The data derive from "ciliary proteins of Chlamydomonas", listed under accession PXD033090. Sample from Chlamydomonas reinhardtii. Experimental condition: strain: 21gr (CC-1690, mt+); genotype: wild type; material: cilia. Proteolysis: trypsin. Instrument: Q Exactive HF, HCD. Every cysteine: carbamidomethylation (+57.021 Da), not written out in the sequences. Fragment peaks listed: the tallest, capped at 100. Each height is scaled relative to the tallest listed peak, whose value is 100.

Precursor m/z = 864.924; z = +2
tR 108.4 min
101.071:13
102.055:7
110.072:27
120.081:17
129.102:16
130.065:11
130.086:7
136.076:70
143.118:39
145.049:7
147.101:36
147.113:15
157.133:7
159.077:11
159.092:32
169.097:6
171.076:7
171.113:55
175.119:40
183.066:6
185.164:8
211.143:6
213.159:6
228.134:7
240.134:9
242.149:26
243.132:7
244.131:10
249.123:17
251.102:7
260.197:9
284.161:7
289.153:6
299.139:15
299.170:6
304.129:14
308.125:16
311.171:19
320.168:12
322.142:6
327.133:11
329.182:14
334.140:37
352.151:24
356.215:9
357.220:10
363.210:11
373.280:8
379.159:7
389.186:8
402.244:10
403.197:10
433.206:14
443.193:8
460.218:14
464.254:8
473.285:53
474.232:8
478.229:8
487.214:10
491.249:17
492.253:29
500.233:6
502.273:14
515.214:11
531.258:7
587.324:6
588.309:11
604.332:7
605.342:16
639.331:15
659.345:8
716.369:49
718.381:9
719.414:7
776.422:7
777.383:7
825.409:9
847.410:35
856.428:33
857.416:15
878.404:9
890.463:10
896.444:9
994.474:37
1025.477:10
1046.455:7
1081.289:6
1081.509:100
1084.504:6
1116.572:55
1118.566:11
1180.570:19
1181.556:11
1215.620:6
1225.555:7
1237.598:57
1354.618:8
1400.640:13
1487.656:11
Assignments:
120.081: imm. F
136.076: imm. Y
143.118: a(2)
159.077: AS internal
171.113: b(2)
175.119: y(1)
228.134: GAV internal
242.149: b(3)
244.131: GVS internal
251.102: SY internal
299.170: AGAV internal
304.129: ASY-H2O internal
308.125: SYG internal
311.171: b(4)-H2O
322.142: ASY internal
329.182: b(4)
379.159: ASYG internal
402.244: y(4)
473.285: y(5)
474.232: b(5)-H2O
531.258: b(6)-H2O
588.309: y(6)
659.345: y(7)
716.369: y(8)
847.410: y(9)
994.474: y(10)
1081.509: y(11)
1180.570: y(12)
1237.598: y(13)
Proposed peptide: AVASYGVSFMGADAGAVR, confident, 99%
PTMs: none; Chemical formula: C75H117N21O24S; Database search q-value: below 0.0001; From protein: Uncharacterized protein (CHLRE_16g654800v5, A0A2K3CT47); Residues: 2158-2175; Order taken from the database: A1-V2, G15-V17